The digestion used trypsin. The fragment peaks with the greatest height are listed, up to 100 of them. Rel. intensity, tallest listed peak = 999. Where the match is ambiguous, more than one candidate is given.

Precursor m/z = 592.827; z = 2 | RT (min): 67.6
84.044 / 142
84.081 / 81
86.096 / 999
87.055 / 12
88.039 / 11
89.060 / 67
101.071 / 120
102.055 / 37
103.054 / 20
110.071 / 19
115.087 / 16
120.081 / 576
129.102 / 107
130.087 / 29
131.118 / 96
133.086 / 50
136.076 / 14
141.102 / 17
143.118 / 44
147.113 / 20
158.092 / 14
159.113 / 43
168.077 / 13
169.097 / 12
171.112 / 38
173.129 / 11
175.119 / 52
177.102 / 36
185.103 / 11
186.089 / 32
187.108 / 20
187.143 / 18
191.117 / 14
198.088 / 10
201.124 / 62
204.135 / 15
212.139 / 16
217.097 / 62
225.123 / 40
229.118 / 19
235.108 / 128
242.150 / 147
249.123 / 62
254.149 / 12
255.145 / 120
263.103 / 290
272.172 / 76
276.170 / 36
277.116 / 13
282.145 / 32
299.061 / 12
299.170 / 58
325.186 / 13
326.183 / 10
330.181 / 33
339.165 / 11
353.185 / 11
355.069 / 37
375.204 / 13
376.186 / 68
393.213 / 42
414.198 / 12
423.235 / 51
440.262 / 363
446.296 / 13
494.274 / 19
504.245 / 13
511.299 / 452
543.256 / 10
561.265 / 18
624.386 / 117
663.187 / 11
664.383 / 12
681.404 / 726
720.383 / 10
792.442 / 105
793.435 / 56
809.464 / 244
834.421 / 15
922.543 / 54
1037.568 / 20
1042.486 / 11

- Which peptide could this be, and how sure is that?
  FDLQGIAPAPR (99%)

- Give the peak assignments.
  175.119: y1
272.172: y2
440.262: y4
511.299: y5
624.386: y6
681.404: y7
809.464: y8
922.543: y9
1037.568: y10
263.103: b2
376.186: b3
504.245: b4
561.265: b5
158.092: y1-NH3
255.145: y2-NH3
326.183: y3-NH3
423.235: y4-NH3
494.274: y5-NH3
664.383: y7-NH3
792.442: y8-NH3
543.256: b5-H2O
235.108: a2
141.102: internal-AP-CO
143.118: internal-GI-CO
169.097: internal-AP
171.112: internal-GI
186.089: internal-QG
201.124: internal-DL-CO
229.118: internal-DL
242.150: internal-LQ
299.170: internal-LQG
414.198: internal-DLQG
84.044: imm. Q-NH3
86.096: imm. L/I
88.039: imm. D
101.071: imm. Q
120.081: imm. F

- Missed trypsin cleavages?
  No missed cleavages.

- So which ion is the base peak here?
  Assignment for m/z 86.096: imm. L/I, i.e. the immonium ion of leucine or isoleucine.

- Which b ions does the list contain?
  b2, b3, b4 and b5.